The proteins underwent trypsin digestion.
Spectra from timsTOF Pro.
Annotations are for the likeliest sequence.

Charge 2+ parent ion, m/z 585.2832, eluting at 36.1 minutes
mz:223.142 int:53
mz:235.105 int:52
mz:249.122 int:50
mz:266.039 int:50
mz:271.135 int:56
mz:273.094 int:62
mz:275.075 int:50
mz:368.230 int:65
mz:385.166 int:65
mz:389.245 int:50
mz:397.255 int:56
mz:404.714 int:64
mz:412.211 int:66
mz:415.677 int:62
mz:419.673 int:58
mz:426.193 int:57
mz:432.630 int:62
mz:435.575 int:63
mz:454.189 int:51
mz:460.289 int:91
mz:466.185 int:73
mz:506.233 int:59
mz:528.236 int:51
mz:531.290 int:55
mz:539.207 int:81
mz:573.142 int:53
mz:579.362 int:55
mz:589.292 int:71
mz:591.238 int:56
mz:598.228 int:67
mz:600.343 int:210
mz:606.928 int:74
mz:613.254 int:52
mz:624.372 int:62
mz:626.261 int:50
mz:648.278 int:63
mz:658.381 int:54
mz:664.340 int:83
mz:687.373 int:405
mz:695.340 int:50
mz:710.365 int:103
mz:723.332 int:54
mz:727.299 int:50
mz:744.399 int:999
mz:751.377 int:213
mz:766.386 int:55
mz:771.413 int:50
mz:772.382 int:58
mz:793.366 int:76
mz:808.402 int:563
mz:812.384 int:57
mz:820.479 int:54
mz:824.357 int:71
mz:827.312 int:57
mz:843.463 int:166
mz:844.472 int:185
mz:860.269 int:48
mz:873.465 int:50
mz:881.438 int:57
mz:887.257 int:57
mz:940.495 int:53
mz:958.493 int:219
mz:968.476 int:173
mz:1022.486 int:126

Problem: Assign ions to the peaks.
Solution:
- 389.245: y3
- 460.289: y4
- 664.340: y6
- 751.377: y7
- 808.402: y8
- 1022.486: y10
- 506.233: b5
- 600.343: y6-CH4SO
- 687.373: y7-CH4SO
- 744.399: y8-CH4SO
- 843.463: y9-CH4SO
- 958.493: y10-CH4SO
- 235.105: a2

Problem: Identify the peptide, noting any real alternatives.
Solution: FDVGSGM(+15.99)ATIR (prob. 0.99)

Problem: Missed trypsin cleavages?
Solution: Missed cleavages: none.